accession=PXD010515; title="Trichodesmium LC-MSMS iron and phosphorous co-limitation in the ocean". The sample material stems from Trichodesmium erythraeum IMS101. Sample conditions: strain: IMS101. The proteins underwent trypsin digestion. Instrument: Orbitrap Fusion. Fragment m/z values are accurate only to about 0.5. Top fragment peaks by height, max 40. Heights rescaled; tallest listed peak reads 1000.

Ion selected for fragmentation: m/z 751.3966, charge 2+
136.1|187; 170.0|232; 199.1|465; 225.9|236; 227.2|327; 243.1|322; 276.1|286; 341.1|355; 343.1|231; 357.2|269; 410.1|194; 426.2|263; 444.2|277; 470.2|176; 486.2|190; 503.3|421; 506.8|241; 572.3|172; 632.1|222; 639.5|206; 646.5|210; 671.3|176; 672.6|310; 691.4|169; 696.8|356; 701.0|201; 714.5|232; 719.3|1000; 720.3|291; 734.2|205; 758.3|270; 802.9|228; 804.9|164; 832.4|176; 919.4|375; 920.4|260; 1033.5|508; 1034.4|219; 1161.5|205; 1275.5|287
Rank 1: LLNQNSISENLEK
Conf.: firm
Mods: none; Precursor error: +0.2 ppm; Matched intensity: 50%; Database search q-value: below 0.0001; Protein match: GCN5-related N-acetyltransferase (Tery_0901, Q117M2); Taxon: Trichodesmium erythraeum; Neutral mass: 1500.779 Da; Order not fixed by the main ion series: S8-E9, N10-L11, E12-K13
Assigned peaks: a2 = 199.1; b2 = 227.2; y2 = 276.1; b3 = 341.1; y4-NH3 = 486.2; y4 = 503.3; y10-H2O 2+ = 572.3; y6 = 719.3; y6 isotope = 720.3; y7 = 832.4; y8 = 919.4; y8 isotope = 920.4; y9 = 1033.5; y9 isotope = 1034.4; y10 = 1161.5; y11 = 1275.5